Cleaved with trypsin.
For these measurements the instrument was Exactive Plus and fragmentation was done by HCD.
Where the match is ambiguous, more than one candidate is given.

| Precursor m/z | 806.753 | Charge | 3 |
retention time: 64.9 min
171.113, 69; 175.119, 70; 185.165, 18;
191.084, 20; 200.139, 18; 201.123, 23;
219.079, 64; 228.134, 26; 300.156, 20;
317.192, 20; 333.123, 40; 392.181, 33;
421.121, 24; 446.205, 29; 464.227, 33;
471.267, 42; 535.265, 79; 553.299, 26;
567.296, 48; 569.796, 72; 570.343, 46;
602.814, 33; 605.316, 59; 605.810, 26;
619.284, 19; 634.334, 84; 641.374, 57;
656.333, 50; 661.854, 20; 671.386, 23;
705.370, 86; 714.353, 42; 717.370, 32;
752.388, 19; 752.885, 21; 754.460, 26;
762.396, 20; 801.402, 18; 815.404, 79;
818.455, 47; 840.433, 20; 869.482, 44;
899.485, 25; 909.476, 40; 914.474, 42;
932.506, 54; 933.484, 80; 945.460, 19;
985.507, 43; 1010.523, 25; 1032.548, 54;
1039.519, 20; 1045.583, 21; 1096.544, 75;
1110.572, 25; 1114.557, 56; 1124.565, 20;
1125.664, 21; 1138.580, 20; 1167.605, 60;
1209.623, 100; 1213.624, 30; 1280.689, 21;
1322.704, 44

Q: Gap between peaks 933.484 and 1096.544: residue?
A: Taking the difference yields 163.060, in agreement with tyrosine (Y), residue mass 163.063.

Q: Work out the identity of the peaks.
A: 171.113 b2 | 175.119 y1 | 191.084 int AM[Oxidation]-28 | 201.123 int VT | 219.079 int AM[Oxidation] | 300.156 b3 | 317.192 y3 | 392.181 int LYD | 464.227 y4 | 471.267 y5-64 | 535.265 y5 | 569.796 b12(2+) | 605.316 b13(2+) | 634.334 y6 | 641.374 y7-64 | 656.333 b6 | 661.854 b14(2+) | 705.370 y7 | 754.460 y8-64 | 818.455 y8 | 869.482 y9-64 | 909.476 b9 | 933.484 y9 | 1010.523 b10 | 1032.548 y10-64 | 1096.544 y10 | 1124.565 y22(2+) | 1138.580 b12 | 1209.623 b13 | 1322.704 b14

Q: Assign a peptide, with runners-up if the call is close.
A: VAEEARPGVTAGALYDLAVAM[Oxidation]AAR (prob. 99%)

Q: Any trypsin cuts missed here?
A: The peptide contains none.

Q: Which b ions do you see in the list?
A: b2, b3, b6, b9, b10, b12, b13 and b14.

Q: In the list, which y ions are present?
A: y1, y3, y4, y5, y6, y7, y8, y9, y10 and y22.

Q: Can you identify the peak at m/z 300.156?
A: For m/z 300.156, the assignment is b3: the first 3 residues (VAE), charge 1+.